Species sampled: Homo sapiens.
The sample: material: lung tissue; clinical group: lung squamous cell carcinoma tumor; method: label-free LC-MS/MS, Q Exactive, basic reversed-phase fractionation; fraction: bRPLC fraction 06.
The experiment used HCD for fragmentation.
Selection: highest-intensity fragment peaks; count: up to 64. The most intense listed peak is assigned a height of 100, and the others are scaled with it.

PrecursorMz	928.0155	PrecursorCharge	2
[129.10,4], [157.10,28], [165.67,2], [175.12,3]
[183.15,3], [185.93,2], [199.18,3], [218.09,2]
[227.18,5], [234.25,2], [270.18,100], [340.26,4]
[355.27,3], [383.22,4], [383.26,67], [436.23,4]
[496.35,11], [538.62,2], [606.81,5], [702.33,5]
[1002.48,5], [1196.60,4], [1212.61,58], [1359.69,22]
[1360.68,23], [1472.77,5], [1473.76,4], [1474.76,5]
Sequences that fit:
  [+43.0058]-LLLLFPLTAQHENFR, secure
Modifications: carbamylation on the N-terminus
Molecular formula: C87H135N23O22
Calculated monoisotopic mass: 1854.0152 Da
Bond coverage: 9 of 14
Species: Homo sapiens
Precursor neutral mass: 1854.016 Da
Stretches of unproven order: P6-L7, T8-Q10, H11-E12, N13-F14
Fragment assignments: {"129.10": "a1", "157.10": "b1", "175.12": "y1", "199.18": "int. LL-CO", "227.18": "int. LL", "270.18": "b2", "340.26": "int. LLL", "355.27": "a3", "383.26": "b3", "436.23": "y3", "496.35": "b4", "606.81": "y10^2", "702.33": "y5", "1002.48": "y8", "1212.61": "y10", "1359.69": "y11", "1360.68": "y11 13C", "1472.77": "y12"}